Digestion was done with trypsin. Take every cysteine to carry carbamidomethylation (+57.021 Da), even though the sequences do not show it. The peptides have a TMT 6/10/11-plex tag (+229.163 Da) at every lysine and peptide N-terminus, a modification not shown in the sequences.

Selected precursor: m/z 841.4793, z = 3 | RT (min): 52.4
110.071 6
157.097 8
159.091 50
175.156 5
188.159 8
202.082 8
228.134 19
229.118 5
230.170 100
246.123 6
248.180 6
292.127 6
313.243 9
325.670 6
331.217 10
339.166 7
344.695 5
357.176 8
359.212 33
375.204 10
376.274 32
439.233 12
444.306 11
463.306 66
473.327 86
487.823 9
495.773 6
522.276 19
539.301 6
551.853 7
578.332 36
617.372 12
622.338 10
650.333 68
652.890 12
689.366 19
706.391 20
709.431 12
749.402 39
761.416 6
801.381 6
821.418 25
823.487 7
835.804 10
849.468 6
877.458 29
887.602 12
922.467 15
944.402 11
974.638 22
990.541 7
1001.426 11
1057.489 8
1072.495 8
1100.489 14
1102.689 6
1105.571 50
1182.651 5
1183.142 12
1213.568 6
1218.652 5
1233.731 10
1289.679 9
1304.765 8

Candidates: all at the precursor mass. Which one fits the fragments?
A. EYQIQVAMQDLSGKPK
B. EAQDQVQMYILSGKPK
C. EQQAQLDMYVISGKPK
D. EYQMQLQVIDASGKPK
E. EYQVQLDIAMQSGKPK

E: EYQVQLDIAMQSGKPK. Matches (b and y ions) = 10 for A, 8 for B, 7 for C, 9 for D and 23 for E.

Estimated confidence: very high
Annotated peaks:
228.13 QV internal
229.12 LD internal
230.17 intact tag
292.13 YQ internal
331.22 a1
357.18 QLD internal
359.21 b1
376.27 y1
444.31 y4(2+)
473.33 y2
487.82 y5(2+)
522.28 b2
551.85 y6(2+)
617.37 y7(2+)
622.34 a3
650.33 b3
652.89 y8(2+)
709.43 y9(2+)
749.40 b4
823.49 y11(2+)
835.80 parent-17(3+)
849.47 a5
877.46 b5
887.60 y4
974.64 y5
990.54 b6
1102.69 y6
1105.57 b7
1218.65 b8
1233.73 y7
1289.68 b9
1304.77 y8